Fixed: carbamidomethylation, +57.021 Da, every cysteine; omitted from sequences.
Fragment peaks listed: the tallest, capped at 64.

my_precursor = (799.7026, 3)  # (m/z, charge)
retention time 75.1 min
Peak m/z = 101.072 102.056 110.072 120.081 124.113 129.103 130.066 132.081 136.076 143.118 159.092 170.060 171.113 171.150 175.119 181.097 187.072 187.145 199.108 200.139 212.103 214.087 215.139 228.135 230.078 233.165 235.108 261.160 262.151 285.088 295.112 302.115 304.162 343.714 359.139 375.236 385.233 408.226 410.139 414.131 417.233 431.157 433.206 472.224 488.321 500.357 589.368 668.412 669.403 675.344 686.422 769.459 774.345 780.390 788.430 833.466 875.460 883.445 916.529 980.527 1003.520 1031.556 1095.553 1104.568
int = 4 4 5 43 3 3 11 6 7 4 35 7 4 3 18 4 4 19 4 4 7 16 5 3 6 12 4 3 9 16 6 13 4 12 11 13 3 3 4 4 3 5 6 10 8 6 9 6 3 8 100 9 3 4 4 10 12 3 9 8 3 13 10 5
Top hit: WDETK[GG]GEDNIDFM[Oxidation]PTILSR
Probability: 90%
Next best: none
Modifications: a diglycine remnant of ubiquitin on K5 and oxidation on M13
Formula: C103H157N27O37S
Calculated mass: 2396.0954 Da
Precursor error: -3.9 ppm
Cleavages seen: 12 of 18
Species: Homo sapiens
Precursor neutral mass: 2396.086 Da
Order not shown by the fragments: W1-D2, T4-K5, G6-I10
Fragment annotation: 175.12 y1, 262.15 y2, 375.24 y3, 488.32 y4, 589.37 y5, 686.42 y6, 343.71 y6^2+, 833.47 y7, 417.23 y7^2+, 980.53 y8, 1095.55 y9, 302.12 b2, 431.16 b3, 774.35 b5, 668.41 y6-H2O, 769.46 y7-CH4SO, 385.23 y7-CH4SO^2+, 408.23 y7-H2O^2+, 916.53 y8-CH4SO, 1031.56 y9-CH4SO, 171.11 int(PT-CO), 181.10 int(PT-H2O), 187.07 int(GE), 187.15 int(TI-CO), 199.11 int(PT), 200.14 int(NI-CO), 215.14 int(TI), 228.14 int(NI), 230.08 int(DN), 295.11 int(FM[Oxidation]), 410.14 int(DFM[Oxidation]), 102.06 Imm-E, 120.08 Imm-F, 159.09 Imm-W

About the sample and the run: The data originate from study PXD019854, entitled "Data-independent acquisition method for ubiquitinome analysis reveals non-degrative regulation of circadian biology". The biological source of the sample is Homo sapiens. Sample details: strain: U2OS; material: cells; treatment: MG132 (proteasome inhibitor); dose: 10 µM; time: 4 h; medium: DMEM with 10% fetal bovine serum; extract: diGly (K-ε-GG) antibody enrichment; fraction: pool P2. Proteins were digested with trypsin. Fragmentation was carried out by HCD, with Q Exactive as the instrument.